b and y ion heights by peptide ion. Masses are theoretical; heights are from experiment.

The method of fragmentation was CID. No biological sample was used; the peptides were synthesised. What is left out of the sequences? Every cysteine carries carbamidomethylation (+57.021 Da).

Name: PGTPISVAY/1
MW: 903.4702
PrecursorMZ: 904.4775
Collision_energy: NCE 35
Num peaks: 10
256.129 50 b3
352.187 17 y3
353.182 33 b4
439.219 33 y4
466.266 849 b5
553.298 233 b6
649.356 999 y6
652.366 633 b7
723.404 849 b8
750.403 150 y7

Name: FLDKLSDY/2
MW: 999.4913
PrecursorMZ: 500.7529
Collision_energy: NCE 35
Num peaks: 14
182.081 120 y1
261.160 280 b2
297.108 80 y2
376.187 40 b3
384.140 30 y3
410.216 40 b7^2
427.219 10 y7^2
504.282 10 b4
617.366 50 b5
625.319 50 y5
704.398 110 b6
740.346 999 y6
819.425 240 b7
853.430 60 y7

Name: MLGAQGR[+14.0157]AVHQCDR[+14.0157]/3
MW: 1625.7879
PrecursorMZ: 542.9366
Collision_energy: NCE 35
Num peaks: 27
189.135 50 y1
245.132 90 b2
302.153 60 b3
365.158 100 y5^2
373.190 30 b4
400.216 20 b8^2
414.693 30 y6^2
449.750 30 b9^2
450.211 60 y7^2
464.192 50 y3
501.249 20 b5
518.279 110 b10^2
535.270 80 y8^2
563.780 70 y9^2
582.309 40 b11^2
592.251 110 y4
627.810 160 y10^2
662.324 10 b12^2
663.328 130 y11^2
691.839 999 y12^2
719.838 190 b13^2
728.387 60 b7
729.310 130 y5
748.381 250 y13^2
799.424 10 b8
898.493 70 b9
899.415 40 y7

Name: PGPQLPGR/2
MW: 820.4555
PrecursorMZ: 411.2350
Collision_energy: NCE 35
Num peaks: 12
155.081 40 b2
175.119 20 y1
232.140 10 y2
329.193 290 y3
334.198 999 y6^2
362.709 120 y7^2
380.193 50 b4
442.277 240 y4
493.277 90 b5
570.336 80 y5
667.389 130 y6
724.410 160 y7